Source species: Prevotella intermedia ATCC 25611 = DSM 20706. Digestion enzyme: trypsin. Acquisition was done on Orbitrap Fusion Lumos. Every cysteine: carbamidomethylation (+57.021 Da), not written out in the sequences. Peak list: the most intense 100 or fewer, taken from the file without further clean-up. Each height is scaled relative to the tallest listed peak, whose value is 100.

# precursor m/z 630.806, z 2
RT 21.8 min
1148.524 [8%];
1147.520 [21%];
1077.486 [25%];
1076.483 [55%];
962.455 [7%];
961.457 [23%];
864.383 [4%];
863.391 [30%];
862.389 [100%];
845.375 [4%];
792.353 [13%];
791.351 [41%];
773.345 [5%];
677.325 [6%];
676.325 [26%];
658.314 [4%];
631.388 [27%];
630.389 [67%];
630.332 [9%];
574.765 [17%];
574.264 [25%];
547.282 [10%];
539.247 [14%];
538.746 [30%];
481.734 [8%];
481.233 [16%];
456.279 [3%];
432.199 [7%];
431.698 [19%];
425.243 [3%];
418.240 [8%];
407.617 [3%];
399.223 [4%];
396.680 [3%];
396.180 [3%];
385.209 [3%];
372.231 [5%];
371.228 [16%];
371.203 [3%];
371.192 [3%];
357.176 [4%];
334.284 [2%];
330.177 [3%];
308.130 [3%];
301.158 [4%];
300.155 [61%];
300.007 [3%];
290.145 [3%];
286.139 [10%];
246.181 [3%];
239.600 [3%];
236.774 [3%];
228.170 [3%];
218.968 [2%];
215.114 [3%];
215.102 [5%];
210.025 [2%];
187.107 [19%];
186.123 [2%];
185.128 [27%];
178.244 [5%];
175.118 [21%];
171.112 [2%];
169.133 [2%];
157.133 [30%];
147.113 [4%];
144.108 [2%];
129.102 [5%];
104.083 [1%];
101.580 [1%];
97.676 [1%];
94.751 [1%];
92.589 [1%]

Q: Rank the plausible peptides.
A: LADVADEEKDR, probability 0.99

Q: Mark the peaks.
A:
862.389  y7
300.155  b3
1076.483  y9
791.351  y6
538.746  y9^2
863.391  y7 iso1
157.133  a2
185.128  b2
676.325  y5
574.264  y10^2
1077.486  y9 iso1
961.457  y8
175.118  y1
1147.520  y10
431.698  y7^2
187.107  int(DV-CO)
574.765  y10^2 iso1
371.228  a4
481.233  y8^2
539.247  y9^2 iso1
792.353  y6 iso1
286.139  int(ADV)
547.282  y4
481.734  y8^2 iso1
418.240  y3
1148.524  y10 iso1
962.455  y8 iso1
432.199  y7^2 iso1
677.325  y5 iso1
372.231  a4 iso1
215.102  int(DV)
773.345  y6-H2O
658.314  y5-H2O
357.176  int(ADVA)
301.158  b3 iso1
399.223  b4
290.145  y2
396.180  y6^2
396.680  y6^2 iso1
171.112  int(VA)

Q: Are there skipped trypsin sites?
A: 1: after K9.

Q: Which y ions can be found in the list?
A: y1, y2, y3, y4, y5, y6, y7, y8, y9 and y10.